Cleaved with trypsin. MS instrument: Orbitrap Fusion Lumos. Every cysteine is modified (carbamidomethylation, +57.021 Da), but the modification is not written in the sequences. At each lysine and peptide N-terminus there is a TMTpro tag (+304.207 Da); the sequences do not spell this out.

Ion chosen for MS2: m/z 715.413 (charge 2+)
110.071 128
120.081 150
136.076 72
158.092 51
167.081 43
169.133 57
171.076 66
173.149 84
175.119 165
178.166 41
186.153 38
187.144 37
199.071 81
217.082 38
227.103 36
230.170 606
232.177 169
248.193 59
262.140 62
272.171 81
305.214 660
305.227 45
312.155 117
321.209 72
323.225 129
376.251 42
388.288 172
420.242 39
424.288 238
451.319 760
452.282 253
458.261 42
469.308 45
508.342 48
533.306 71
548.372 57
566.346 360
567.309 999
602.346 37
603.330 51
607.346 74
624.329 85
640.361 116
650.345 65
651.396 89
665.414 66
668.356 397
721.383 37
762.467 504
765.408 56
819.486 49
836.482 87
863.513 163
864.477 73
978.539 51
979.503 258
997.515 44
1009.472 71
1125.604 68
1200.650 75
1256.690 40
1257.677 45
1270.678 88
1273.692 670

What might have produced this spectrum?
FDTPVDK (0.99)

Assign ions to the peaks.
imm. F = 120.081 | internal-DT-H2O = 199.071 | internal-DT = 217.082 | intact tag = 305.214 | internal-PVD = 312.155 | a1 = 424.288 | y1 = 451.319 | b1 = 452.282 | y2 = 566.346 | b2 = 567.309 | a3 = 640.361 | b3-H2O = 650.345 | y3 = 665.414 | b3 = 668.356 | y4 = 762.467 | b4 = 765.408 | a5 = 836.482 | y5 = 863.513 | b5 = 864.477 | y6 = 978.539 | b6 = 979.503

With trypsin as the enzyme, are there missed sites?
Zero.

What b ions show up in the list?
b1, b2, b3, b4, b5 and b6.

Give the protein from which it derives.
Transcription initiation factor IIB (Gtf2b, P62915), residues 306 to 312.

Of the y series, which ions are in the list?
y1, y2, y3, y4, y5 and y6.